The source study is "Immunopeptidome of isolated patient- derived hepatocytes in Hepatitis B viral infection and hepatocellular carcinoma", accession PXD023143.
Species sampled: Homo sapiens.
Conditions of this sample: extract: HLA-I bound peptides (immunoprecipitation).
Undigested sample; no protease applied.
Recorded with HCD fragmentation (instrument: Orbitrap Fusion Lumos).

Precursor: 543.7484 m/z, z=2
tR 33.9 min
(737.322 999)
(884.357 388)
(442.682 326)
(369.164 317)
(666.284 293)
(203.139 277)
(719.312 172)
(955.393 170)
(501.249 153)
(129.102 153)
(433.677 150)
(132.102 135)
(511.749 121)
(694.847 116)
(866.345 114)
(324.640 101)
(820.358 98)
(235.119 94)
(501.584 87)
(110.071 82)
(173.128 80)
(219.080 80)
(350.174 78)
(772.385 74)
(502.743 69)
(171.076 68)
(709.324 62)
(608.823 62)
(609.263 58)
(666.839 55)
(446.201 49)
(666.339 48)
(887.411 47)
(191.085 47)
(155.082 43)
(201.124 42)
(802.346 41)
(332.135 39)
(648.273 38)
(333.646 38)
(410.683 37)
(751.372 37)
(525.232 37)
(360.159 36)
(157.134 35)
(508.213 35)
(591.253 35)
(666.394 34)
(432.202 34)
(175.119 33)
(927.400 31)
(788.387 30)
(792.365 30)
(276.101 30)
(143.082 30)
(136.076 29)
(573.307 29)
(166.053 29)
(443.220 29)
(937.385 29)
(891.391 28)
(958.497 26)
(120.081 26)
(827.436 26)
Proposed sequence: HPDSATGAM[Oxidation]AL (confidence 0.99)
Modifications: oxidation on M9
Monoisotopic mass: 1085.4812 Da
Error: +1.0 ppm
Bonds covered: 7 of 10
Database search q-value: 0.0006
Source protein: Transcription factor SOX-7 (SOX7, Q9BT81)
Observed mass: 1085.482 Da
Annotation:
H immonium	110.071
y1+	132.102
internal-AM[Oxidation]-CO	191.085
y2+	203.139
internal-AM[Oxidation]	219.080
b2+	235.119
internal-GAM[Oxidation]	276.101
b7-H2O++	324.640
b3-H2O+	332.135
b7++	333.646
y3+	350.174
b8-H2O++	360.159
b8++	369.164
b9-H2O++	433.677
b9++	442.682
b5+	508.213
p-CH4SO++	511.749
b6-H2O+	591.253
b6+	609.263
b7-H2O+	648.273
b7+	666.284
a8+	709.324
b8-H2O+	719.312
b8+	737.322
b9-CH4SO+	820.358
b9-H2O+	866.345
b9+	884.357
b10-CH4SO+	891.391
a10+	927.400
b10-H2O+	937.385
b10+	955.393